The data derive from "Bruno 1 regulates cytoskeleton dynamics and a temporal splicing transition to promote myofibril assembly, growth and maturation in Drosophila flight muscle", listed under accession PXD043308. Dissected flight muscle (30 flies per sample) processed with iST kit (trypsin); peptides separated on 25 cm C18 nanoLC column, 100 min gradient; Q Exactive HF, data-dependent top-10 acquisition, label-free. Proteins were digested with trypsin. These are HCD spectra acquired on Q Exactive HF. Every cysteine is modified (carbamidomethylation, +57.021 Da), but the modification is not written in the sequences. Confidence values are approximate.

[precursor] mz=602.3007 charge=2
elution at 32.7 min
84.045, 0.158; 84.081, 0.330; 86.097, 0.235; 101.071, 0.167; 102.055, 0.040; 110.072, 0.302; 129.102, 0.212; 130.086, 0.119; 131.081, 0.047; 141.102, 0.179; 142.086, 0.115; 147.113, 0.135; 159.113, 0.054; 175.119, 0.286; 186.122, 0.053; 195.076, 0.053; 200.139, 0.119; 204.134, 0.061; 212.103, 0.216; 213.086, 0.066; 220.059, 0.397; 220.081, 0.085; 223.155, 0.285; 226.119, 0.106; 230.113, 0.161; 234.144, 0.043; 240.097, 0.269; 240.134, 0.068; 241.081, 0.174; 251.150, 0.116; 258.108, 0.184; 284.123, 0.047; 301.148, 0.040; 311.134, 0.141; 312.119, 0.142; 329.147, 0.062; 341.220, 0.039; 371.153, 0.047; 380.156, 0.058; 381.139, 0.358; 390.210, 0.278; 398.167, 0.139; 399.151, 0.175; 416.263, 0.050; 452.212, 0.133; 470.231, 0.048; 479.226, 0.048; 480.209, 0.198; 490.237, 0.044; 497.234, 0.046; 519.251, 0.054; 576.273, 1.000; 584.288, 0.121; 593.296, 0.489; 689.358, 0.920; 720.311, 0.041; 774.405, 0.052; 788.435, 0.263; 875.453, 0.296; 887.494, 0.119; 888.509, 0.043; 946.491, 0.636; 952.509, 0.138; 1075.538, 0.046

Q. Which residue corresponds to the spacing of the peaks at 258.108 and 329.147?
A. Gap 71.039: alanine (A), residue mass 71.037.

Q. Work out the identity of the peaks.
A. 175.119 [y1 +R] | 390.210 [y4 +SGA] | 519.251 [y5 +E] | 576.273 [y6 +G] | 689.358 [y7 +I] | 788.435 [y8 +V] | 875.453 [y9 +S] | 946.491 [y10 +A] | 1075.538 [y11 +E] | 258.108 [b2 +QE] | 329.147 [b3 +A] | 240.097 [b2-H2O] | 241.081 [b2-NH3] | 311.134 [b3-H2O] | 312.119 [b3-NH3] | 398.167 [b4-H2O] | 399.151 [b4-NH3] | 497.234 [b5-H2O] | 101.071 [a1] | 230.113 [a2] | 301.148 [a3] | 593.296 [parent-H2O^2] | 84.045 [Imm-E-H2O] | 86.097 [Imm-L/I] | 102.055 [Imm-E]

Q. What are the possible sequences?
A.
1. QEASVIGESGAR (confidence 99%)